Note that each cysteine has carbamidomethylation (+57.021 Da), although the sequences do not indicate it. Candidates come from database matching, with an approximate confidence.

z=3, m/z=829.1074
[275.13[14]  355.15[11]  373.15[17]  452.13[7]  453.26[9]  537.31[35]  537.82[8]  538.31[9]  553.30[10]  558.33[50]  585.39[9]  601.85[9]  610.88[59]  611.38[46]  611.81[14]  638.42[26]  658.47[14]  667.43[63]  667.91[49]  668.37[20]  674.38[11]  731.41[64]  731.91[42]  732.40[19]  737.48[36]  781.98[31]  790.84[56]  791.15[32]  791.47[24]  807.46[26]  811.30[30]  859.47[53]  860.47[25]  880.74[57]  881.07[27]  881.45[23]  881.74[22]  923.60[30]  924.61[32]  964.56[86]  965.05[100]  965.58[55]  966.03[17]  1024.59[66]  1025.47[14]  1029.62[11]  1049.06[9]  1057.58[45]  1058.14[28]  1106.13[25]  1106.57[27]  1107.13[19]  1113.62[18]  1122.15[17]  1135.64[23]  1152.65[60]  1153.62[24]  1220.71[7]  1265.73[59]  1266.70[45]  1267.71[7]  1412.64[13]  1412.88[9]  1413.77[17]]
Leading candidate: DKEGKPIPAHFIQTVSVTFDGAK, probability 99%
Molecular formula: C113H177N29O34
Matched intensity: 56%
Annotation:
[275.13[14][y3+]  355.15[11][b3-H2O+]  373.15[17][b3+]  452.13[7][unassigned]  453.26[9][unassigned]  537.31[35][y5+]  537.82[8][unassigned]  538.31[9][unassigned]  553.30[10][unassigned]  558.33[50][b5+]  585.39[9][unassigned]  601.85[9][b11-H2O++]  610.88[59][b11++]  611.38[46][unassigned]  611.81[14][unassigned]  638.42[26][y6+]  658.47[14][b12-H2O++]  667.43[63][b12++]  667.91[49][unassigned]  668.37[20][unassigned]  674.38[11][unassigned]  731.41[64][b13++]  731.91[42][unassigned]  732.40[19][unassigned]  737.48[36][y7+]  781.98[31][b14++]  790.84[56][y22+++]  791.15[32][unassigned]  791.47[24][unassigned]  807.46[26][y8-NH3+]  811.30[30][y15++]  859.47[53][y16++]  860.47[25][unassigned]  880.74[57][unassigned]  881.07[27][unassigned]  881.45[23][unassigned]  881.74[22][unassigned]  923.60[30][y9+]  924.61[32][b17++]  964.56[86][y18++]  965.05[100][unassigned]  965.58[55][unassigned]  966.03[17][unassigned]  1024.59[66][y10+]  1025.47[14][y10+ isotope]  1029.62[11][unassigned]  1049.06[9][unassigned]  1057.58[45][unassigned]  1058.14[28][unassigned]  1106.13[25][unassigned]  1106.57[27][b20++]  1107.13[19][unassigned]  1113.62[18][unassigned]  1122.15[17][unassigned]  1135.64[23][y11-NH3+]  1152.65[60][y11+]  1153.62[24][y11+ isotope]  1220.71[7][b11+]  1265.73[59][y12+]  1266.70[45][y12+ isotope]  1267.71[7][unassigned]  1412.64[13][y13+]  1412.88[9][unassigned]  1413.77[17][unassigned]]

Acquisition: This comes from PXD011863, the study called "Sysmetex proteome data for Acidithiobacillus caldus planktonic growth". Organism: Acidithiobacillus caldus. Sample details: material: planktonic cells. Peptides were generated by digestion with trypsin. Source instrument: LTQ Orbitrap Elite. Fragments were measured at unit resolution, so match them within 0.5 m/z.